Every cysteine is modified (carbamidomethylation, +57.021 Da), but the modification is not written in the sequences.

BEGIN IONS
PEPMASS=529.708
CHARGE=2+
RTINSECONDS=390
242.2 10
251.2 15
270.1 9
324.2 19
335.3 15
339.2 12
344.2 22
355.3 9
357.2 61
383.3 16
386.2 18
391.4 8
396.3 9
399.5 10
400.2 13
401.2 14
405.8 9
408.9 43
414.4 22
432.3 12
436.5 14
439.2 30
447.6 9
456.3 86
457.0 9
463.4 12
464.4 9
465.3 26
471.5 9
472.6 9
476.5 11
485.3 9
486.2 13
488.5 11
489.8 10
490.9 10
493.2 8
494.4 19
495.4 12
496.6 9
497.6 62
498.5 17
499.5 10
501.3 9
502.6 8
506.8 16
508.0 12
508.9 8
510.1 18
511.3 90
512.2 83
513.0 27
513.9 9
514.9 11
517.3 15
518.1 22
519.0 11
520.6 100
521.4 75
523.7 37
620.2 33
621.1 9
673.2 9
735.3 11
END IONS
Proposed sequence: WHDPHHDD - very strong
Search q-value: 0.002
Observed mass: 1057.401 Da
Peptide ends: one end was not made by the enzyme
Order taken from the database: W1-H2, P4-H5, H6-D8
Interpreted peaks: prec-H2O++ (520.6), y(5) (620.2), b(3) (439.2), b(2) (324.2), y(3) (386.2), y(6) (735.3), y(5) iso1 (621.1)

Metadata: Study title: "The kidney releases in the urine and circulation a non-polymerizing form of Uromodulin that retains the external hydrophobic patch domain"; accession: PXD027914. Source organism: Homo sapiens. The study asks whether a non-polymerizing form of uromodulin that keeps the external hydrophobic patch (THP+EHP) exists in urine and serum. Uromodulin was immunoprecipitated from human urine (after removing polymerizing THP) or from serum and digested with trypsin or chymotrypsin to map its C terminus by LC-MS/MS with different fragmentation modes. Sample conditions: method: Orbitrap Fusion Lumos, chymotrypsin digest, CID. Digest: chymotrypsin. The technique used to fragment the peptides was CID. The fragment scans are low resolution (about ±0.5 m/z).